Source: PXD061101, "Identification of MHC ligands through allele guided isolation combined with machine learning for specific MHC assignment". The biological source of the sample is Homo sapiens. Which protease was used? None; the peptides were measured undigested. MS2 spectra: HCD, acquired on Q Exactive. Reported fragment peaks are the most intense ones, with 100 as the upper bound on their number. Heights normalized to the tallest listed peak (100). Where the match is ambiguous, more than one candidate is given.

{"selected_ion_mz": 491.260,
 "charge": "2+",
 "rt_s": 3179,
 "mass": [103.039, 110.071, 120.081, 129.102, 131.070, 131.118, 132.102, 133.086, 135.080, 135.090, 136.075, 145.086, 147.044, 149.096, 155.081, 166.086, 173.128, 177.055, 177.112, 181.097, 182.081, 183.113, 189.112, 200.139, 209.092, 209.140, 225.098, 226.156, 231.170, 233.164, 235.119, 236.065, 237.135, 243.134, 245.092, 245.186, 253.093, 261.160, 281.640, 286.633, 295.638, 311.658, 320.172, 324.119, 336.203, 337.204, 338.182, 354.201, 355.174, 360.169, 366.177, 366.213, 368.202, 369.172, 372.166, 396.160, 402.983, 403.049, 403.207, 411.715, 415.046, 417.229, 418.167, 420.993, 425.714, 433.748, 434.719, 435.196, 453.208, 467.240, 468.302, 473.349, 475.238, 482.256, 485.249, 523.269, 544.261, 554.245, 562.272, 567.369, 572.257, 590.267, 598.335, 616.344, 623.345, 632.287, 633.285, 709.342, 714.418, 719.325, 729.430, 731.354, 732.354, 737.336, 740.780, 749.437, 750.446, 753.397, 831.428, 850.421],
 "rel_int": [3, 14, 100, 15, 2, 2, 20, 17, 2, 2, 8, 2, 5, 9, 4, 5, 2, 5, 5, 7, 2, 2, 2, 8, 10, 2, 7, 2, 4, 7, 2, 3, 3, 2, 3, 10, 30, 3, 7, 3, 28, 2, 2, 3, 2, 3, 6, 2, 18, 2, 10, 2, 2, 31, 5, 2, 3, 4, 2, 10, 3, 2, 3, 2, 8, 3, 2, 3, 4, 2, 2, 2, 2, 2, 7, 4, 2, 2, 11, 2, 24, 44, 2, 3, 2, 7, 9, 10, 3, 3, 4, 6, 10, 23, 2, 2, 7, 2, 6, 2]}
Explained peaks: 132.102 y1+, 245.186 y2+, 616.344 y5+, 729.430 y6+, 433.748 y7++, 253.093 b2+, 366.177 b3+, 453.208 b4+, 590.267 b5+, 295.638 b5++, 737.336 b6+, 369.172 b6++, 850.421 b7+, 425.714 b7++, 598.335 y5-H2O+, 435.196 b4-H2O+, 572.257 b5-H2O+, 286.633 b5-H2O++, 719.325 b6-H2O+, 360.169 b6-H2O++, 225.098 a2+, 338.182 a3+, 562.272 a5+, 709.342 a6+, 482.256 parent-H2O++, 233.164 int(FI-CO), 261.160 int(FI), 372.166 int(SHF), 475.238 int(HISH), 485.249 int(ISHF), 110.071 imm(H), 120.081 imm(F)
Peptide call: DHISHFIL, 99%
PTMs: none
Elemental formula: C46H68N12O12
Theoretical neutral mass: 980.5080 Da
Cleavages seen: 7 of 7
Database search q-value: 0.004
From protein: DNA primase large subunit (PRIM2, P49643)
Species: Homo sapiens